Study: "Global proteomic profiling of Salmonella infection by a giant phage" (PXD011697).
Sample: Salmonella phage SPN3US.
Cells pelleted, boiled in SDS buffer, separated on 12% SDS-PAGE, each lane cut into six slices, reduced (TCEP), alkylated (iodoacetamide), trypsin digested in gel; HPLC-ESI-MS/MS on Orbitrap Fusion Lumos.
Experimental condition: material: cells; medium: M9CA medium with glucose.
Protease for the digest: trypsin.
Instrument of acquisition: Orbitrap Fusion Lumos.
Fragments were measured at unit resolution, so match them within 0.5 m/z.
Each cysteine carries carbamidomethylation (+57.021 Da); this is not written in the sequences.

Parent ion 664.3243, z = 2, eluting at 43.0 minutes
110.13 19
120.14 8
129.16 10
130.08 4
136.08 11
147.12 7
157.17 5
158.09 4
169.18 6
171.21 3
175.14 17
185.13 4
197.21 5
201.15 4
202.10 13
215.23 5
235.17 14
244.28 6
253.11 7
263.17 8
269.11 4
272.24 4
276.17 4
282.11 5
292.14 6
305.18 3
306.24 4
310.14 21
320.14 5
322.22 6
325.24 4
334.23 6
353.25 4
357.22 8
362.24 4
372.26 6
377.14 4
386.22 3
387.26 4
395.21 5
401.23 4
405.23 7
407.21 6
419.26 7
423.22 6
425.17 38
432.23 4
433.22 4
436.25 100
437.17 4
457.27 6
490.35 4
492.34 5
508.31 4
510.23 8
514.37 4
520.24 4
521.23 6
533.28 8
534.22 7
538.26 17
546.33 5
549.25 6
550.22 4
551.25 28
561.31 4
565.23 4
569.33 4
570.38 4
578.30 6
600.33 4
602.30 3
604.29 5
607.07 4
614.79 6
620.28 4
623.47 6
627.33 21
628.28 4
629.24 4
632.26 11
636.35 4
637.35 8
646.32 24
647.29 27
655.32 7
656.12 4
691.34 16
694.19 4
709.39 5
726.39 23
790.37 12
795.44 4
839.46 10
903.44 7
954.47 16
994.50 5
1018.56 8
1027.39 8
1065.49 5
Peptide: DGHDIVGIAQM[+15.9949]R
Chance of being right: 0.99
Could also be: none
Monoisotopic mass: 1326.6350 Da | Explained intensity: 26% | Backbone bonds with an ion: 7 of 11 | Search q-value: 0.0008 | Precursor neutral mass: 1326.634 Da | Order not shown by the fragments: D1-H3, G7-I8, A9-Q10
Assignments: 110.13: imm H, 157.17: y(1)-H2O, 175.14: y(1), 282.11: a(3), 292.14: b(3)-H2O, 305.18: y(2)-NH3, 310.14: b(3), 322.22: y(2), 407.21: b(4)-H2O, 425.17: b(4), 432.23: y(3)-H2O, 433.22: y(3)-NH3, 510.23: a(5), 520.24: b(5)-H2O, 521.23: y(4), 538.26: b(5), 637.35: b(6), 691.34: y(6), 790.37: y(7), 903.44: y(8), 1018.56: y(9)